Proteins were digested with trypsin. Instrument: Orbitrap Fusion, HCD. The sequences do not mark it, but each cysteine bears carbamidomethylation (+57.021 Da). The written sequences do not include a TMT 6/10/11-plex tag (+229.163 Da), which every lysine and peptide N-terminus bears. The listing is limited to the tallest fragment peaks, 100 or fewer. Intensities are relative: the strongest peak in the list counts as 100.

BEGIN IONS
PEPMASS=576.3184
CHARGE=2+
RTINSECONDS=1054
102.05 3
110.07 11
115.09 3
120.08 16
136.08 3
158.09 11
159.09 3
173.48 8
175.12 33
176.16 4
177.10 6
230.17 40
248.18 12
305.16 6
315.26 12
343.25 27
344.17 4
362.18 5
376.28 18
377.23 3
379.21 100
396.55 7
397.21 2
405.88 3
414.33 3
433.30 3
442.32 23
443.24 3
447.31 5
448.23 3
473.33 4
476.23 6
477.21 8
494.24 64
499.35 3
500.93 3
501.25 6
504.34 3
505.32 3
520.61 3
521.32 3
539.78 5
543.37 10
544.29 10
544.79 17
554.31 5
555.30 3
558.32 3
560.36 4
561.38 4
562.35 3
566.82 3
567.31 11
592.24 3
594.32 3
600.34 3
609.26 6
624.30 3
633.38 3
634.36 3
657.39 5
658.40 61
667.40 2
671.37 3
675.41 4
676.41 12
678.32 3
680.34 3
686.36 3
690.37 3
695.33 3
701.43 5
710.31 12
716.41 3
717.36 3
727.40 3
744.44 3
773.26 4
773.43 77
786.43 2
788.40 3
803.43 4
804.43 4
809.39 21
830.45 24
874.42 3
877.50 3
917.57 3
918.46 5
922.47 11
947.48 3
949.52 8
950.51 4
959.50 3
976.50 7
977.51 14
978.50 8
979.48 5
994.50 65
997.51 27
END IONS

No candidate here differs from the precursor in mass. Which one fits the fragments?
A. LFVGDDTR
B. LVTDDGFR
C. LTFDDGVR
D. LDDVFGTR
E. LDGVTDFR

Candidate B, LVTDDGFR. Matched b and y ions per candidate: 4 for A, 13 for B, 4 for C, 4 for D and 5 for E.

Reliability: confident, 99%
Peak labels: y3 = 379.21, b5 = 773.43, y4 = 494.24, b4 = 658.40, whole tag = 230.17, y1 = 175.12, b1 = 343.25, b6 = 830.45, b2 = 442.32, y7 = 809.39, immonium F = 120.08, b7 = 977.51, a1 = 315.26, y6 = 710.31, precursor-H2O++ = 567.31, y1-NH3 = 158.09, b3 = 543.37, a7 = 949.52, y4-NH3 = 477.21, y5 = 609.26, y2-NH3 = 305.16, y4-H2O = 476.23, y3-NH3 = 362.18, a2 = 414.33, y5-NH3 = 592.24, b7-H2O = 959.50